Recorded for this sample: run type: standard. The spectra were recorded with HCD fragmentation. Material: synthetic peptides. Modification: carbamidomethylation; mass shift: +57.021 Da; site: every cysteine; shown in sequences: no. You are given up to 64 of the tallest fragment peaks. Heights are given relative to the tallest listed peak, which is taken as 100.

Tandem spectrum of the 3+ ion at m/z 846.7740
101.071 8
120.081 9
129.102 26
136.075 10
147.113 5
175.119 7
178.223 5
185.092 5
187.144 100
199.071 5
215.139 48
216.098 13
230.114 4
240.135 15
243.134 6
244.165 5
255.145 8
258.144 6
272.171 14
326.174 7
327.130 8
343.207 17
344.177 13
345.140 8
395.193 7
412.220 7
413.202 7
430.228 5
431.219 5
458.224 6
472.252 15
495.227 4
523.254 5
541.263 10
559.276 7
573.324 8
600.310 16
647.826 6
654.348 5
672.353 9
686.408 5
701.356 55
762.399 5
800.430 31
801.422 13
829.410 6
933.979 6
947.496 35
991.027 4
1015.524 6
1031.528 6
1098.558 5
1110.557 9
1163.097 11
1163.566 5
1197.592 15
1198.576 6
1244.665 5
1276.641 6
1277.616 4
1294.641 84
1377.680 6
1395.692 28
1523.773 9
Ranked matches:
* TLESQITLEKTPSYFVTQEAPR - 99%
PTMs: none
Molecular formula: C113H180N28O38
Calculated monoisotopic mass: 2537.3013 Da
Precursor error: -0.5 ppm
Bond coverage: 18 of 21
Precursor neutral mass: 2537.300 Da
What each peak is:
101.071 8 imm Q
120.081 9 imm F
129.102 26 ?
136.075 10 imm Y
147.113 5 ?
175.119 7 y1
178.223 5 ?
185.092 5 PS internal
187.144 100 a2
199.071 5 ?
215.139 48 b2
216.098 13 SQ internal
230.114 4 TQ internal
240.135 15 EK-H2O internal
243.134 6 LE internal
244.165 5 ?
255.145 8 y2-NH3
258.144 6 EK internal
272.171 14 y2
326.174 7 b3-H2O
327.130 8 ESQ-H2O internal
343.207 17 y3
344.177 13 b3
345.140 8 ESQ internal
395.193 7 ?
412.220 7 ?
413.202 7 b4-H2O
430.228 5 SQIT internal
431.219 5 b4
458.224 6 LESQ internal
472.252 15 y4
495.227 4 PSYF internal
523.254 5 ?
541.263 10 b5-H2O
559.276 7 b5
573.324 8 ?
600.310 16 y5
647.826 6 y11++
654.348 5 b6-H2O
672.353 9 b6
686.408 5 ?
701.356 55 y6
762.399 5 y13++
800.430 31 y7
801.422 13 ?
829.410 6 ?
933.979 6 y16++
947.496 35 y8
991.027 4 ?
1015.524 6 b9
1031.528 6 ?
1098.558 5 b19++
1110.557 9 y9
1163.097 11 ?
1163.566 5 ?
1197.592 15 y10
1198.576 6 ?
1244.665 5 b11
1276.641 6 y11-H2O
1277.616 4 y11-NH3
1294.641 84 y11
1377.680 6 y12-H2O
1395.692 28 y12
1523.773 9 y13